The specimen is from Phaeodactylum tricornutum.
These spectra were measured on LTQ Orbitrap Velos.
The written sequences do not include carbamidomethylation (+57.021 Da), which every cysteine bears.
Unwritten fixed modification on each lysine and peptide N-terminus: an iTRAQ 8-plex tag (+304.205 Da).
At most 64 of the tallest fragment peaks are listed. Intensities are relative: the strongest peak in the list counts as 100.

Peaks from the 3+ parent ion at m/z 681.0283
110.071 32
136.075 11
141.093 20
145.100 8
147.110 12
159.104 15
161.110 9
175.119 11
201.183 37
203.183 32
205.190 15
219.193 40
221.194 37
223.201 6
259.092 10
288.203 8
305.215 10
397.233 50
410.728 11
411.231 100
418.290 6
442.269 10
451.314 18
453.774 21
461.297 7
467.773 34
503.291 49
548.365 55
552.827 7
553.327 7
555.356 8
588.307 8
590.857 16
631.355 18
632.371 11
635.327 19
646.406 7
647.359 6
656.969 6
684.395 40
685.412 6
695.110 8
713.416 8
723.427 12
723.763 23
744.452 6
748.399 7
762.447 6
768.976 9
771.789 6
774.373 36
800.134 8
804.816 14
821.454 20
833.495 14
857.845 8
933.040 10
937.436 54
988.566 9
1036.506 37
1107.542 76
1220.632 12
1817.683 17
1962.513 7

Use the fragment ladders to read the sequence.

Charge 3+ and m/z 681.0283 put the neutral mass of the precursor at 2040.063 Da.

y ladder from the C-terminus, baseline water + proton = 19.018:
y1 175.119: +156.101 = R
y2 288.203: +113.084 = L/I
y 588.307: +300.104 = possibly H + Y, or N + W (order not shown)
y 774.373: +186.066 = possibly W, or A + D, or E + G (order not shown)
y 937.436: +163.063 = Y
y 1036.506: +99.070 = V
y 1107.542: +71.036 = A
y 1220.632: +113.090 = L/I
MH+ - last y ion: 820.44 = a gap of unknown composition

b series, N-terminal end first, starting from the mass of a proton (1.007):
b1 442.269: +441.262 = H with the terminal +304.21
b2 555.356: +113.087 = L/I
b3 684.395: +129.039 = E
b4 821.454: +137.059 = H

What the steps support is HLEHLAVY[gap 186.066][gap 300.104]LR; they leave the rest open. I and L are not distinguished.

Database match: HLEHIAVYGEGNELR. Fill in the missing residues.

186.066: GE, 186.064 by calculation
300.104: GNE, 300.107 by calculation
The whole peptide comes to 2040.070 Da, against 2040.063 measured.

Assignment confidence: 99%
Annotated peaks:
175.12,y1
288.20,y2
588.31,y5
774.37,y7
937.44,y8
1036.51,y9
1107.54,y10
1220.63,y11
442.27,b1
555.36,b2
684.40,b3
821.45,b4
411.23,b4 2+
467.77,b5 2+
503.29,b6 2+
552.83,b7 2+
110.07,imm(H)
136.08,imm(Y)
305.22,tag ion
553.33,b7 2+ M+1